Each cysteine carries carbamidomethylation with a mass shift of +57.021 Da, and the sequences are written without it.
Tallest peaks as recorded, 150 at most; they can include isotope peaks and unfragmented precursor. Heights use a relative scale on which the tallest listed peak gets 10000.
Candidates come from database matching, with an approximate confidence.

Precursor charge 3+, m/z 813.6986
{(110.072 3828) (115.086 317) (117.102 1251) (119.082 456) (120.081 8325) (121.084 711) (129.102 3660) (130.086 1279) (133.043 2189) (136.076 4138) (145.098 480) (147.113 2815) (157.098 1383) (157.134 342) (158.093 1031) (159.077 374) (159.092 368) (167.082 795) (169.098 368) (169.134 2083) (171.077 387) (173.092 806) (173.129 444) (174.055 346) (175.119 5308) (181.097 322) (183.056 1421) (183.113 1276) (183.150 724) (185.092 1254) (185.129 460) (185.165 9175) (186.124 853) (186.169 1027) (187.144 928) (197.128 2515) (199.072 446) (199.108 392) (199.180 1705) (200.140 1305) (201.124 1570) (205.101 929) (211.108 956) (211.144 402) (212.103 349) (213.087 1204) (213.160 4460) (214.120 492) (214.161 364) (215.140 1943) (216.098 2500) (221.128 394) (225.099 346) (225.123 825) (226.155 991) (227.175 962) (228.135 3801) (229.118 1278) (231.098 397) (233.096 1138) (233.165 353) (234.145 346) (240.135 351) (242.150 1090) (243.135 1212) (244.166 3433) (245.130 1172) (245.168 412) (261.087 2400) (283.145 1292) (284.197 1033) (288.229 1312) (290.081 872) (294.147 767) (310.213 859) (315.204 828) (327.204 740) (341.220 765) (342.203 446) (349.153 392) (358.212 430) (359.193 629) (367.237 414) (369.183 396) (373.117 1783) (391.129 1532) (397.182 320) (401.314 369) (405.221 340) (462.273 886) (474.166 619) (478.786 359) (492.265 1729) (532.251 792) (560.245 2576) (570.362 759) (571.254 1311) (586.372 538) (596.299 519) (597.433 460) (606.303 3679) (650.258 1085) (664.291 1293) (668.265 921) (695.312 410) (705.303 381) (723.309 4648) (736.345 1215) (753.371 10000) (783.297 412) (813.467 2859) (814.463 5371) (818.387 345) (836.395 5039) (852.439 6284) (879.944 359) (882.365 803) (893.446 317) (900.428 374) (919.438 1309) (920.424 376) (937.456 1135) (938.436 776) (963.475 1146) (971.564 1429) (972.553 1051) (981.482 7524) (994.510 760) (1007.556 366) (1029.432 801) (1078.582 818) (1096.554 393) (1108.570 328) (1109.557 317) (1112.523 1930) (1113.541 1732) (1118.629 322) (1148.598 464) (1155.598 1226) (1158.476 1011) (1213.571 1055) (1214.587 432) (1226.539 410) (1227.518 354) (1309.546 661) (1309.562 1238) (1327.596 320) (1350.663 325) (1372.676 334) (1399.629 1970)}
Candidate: TASHYYITCETMEVFNSMVR
Match confidence: 99%
Other possibilities: none found
PTMs: only the fixed ones; Formula: C105H159N27O34S3; Monoisotopic mass: 2438.0705 Da; Mass error: +1.4 ppm; Share of listed intensity explained: 47%; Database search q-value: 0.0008; Observed mass: 2438.074 Da
Peaks accounted for: y1 (175.12); y4 (492.27); y5 (606.30); y6 (753.37); y7 (852.44); y8 (981.48); y9 (1112.52); y10 (1213.57); b2 (173.09); b4 (397.18); b5 (560.25); b6 (723.31); b7 (836.40); b11²⁺ (664.29); y1-NH3 (158.09); y6-NH3 (736.35); y8-H2O (963.48); b6-H2O (705.30); b7-H2O (818.39); b8-H2O (919.44); b11-H2O (1309.55); a2 (145.10); a5 (532.25); a6 (695.31); int. AS (159.08); int. IT-CO (187.14); int. IT-H2O (197.13); int. EV-CO (201.12); int. TM-CO (205.10); int. EV-H2O (211.11); int. ET-H2O (213.09); int. IT (215.14); int. SH (225.10); int. EV (229.12); int. ET (231.10); int. TM (233.10); int. CE (290.08); int. FNS (349.15); int. TCE-H2O (373.12); int. TCE (391.13); immonium H (110.07); immonium F (120.08); immonium C(cam) (133.04); immonium Y (136.08); immonium F 13C (121.08)

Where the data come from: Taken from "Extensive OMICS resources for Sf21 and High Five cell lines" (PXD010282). Species listed for the study: Spodoptera frugiperda and Trichoplusia ni. Sample details: strain: Sf21; material: cells; extract: tryptic peptides, high pH reversed-phase prefractionated; method: MaxQuant Andromeda peak list, HCD FTMS. Enzyme: trypsin. Fragments with a clear isotope pattern were recalculated as singly charged ions.